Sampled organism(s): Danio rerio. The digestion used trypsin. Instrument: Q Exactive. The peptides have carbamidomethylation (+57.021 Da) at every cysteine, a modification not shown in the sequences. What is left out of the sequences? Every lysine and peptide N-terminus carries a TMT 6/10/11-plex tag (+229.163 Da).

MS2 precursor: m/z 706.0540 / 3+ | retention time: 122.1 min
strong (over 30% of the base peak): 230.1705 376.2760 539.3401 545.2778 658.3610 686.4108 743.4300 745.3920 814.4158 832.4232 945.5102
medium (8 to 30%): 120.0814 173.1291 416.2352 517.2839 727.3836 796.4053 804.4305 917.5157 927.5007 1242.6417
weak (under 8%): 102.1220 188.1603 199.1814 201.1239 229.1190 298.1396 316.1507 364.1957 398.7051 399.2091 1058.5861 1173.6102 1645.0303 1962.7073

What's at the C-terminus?
Lysine, symbol K.

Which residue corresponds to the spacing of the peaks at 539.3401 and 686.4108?
The distance between the peaks is 147.0707, which fits the residue mass of phenylalanine (F), 147.0684.

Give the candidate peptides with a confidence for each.
ADEISSLLDSLGFYK
Match confidence: 0.99
Other candidates: none

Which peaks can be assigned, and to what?
mz,ion
120.0814,imm F
173.1291,int IS-CO
201.1239,int IS
229.1190,int LD
230.1705,intact tag
298.1396,int LDS-H2O
316.1507,int LDS
376.2760,y1
416.2352,b2
517.2839,a3
539.3401,y2
545.2778,b3
658.3610,b4
686.4108,y3
727.3836,b5-H2O
743.4300,y4
745.3920,b5
804.4305,a6
814.4158,b6-H2O
832.4232,b6
917.5157,a7
927.5007,b7-H2O
945.5102,b7
1058.5861,b8
1242.6417,b10-H2O

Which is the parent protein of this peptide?
Selenoprotein e precursor (selenoe, A0A8M1NW48), residues 100 to 114.